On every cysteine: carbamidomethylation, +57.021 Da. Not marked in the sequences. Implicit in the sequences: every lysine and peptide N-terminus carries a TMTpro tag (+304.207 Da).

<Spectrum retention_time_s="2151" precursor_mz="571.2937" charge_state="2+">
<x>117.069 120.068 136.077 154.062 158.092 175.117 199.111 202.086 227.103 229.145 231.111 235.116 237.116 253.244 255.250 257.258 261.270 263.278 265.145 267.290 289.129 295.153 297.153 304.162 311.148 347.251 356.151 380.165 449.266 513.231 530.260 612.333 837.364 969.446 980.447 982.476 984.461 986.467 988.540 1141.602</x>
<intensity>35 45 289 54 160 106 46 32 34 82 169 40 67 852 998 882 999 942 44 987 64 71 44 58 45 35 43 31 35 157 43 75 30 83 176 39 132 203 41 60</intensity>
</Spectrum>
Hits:
  SGYPEER 0.90
Molecular formula: C43[13C]7H77N11[15N]2O17
Calculated monoisotopic mass: 1140.5736 Da
Backbone bonds with an ion: 4 of 6
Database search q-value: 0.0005
Precursor neutral mass: 1140.573 Da
Stretches of unproven order: S1-G2, P4-E5
Annotated peaks: 175.117 is y1; 304.162 is y2; 530.260 is y4; 449.266 is b2; 612.333 is b3; 158.092 is y1-NH3; 513.231 is y4-NH3; 136.077 is imm Y

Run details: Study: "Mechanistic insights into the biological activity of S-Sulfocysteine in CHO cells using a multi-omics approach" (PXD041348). In terms of species, the sample is from Cricetulus griseus. The sample: run type: fraction series; strain: CHO-K1 GS; material: cells; extract: tryptic peptides, high pH reversed-phase fraction; fraction: fraction 1. Enzyme used for proteolysis: trypsin. The instrument was timsTOF Pro.